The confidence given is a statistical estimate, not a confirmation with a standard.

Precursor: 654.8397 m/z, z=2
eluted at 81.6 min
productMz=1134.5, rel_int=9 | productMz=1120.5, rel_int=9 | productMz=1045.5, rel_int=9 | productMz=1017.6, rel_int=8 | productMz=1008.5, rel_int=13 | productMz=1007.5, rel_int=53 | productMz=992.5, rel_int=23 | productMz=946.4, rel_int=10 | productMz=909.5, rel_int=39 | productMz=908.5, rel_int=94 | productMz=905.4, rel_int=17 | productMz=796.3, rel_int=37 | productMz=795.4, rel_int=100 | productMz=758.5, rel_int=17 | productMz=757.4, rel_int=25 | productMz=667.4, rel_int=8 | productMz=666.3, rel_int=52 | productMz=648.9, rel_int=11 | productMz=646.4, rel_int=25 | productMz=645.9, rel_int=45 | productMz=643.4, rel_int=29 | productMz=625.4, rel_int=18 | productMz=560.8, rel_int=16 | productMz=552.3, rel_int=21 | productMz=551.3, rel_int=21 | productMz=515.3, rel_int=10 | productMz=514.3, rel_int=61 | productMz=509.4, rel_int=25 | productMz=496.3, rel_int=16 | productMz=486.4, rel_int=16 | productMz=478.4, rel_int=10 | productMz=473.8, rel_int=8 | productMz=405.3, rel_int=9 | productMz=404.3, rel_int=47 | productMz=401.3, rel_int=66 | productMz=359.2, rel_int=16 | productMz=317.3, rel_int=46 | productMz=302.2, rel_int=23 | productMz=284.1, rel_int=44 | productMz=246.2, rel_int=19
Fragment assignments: 795.4 = y7, 908.5 = y8, 401.3 = b4, 514.3 = b5, 1007.5 = y9, 666.3 = y6, 404.3 = y4, 317.3 = y3, 645.9 = parent-H2O^2, 284.1 = b3-H2O, 909.5 = y8 M+1, 796.3 = y7 M+1, 643.4 = b6, 302.2 = b3, 992.5 = b9, 551.3 = y5, 246.2 = y2, 625.4 = b6-H2O, 905.4 = b8, 560.8 = y10^2, 486.4 = a5, 496.3 = b5-H2O, 1008.5 = y9 M+1, 515.3 = b5 M+1, 1134.5 = b11, 1045.5 = b10-H2O, 1120.5 = y10, 405.3 = y4 M+1, 667.4 = y6 M+1
Proposed peptide: STIVIEDFSAAR, very high
PTMs: none; Theoretical neutral mass: 1307.6721 Da; Share of listed intensity explained: 84%; Cleavages seen: 10 of 11; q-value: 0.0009; From protein: NADH:ubiquinone oxidoreductase intermediate-associated protein 30 domain-containing protein (AB1Y20_022333, A0AB34JHM6); Protein positions: 26-37

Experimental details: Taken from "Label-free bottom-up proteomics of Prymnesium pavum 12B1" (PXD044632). Species sampled: Prymnesium parvum. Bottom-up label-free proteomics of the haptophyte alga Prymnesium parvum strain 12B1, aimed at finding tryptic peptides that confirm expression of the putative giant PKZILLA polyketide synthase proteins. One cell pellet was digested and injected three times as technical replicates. The sample: strain: 12B1; material: lyophilized cell pellet; extract: tryptic peptides (urea/SDS lysate). The proteins underwent trypsin digestion. Mass spectrometer: Orbitrap Fusion. Fragmentation method: CID. Fragments were measured at unit resolution, so match them within 0.5 m/z.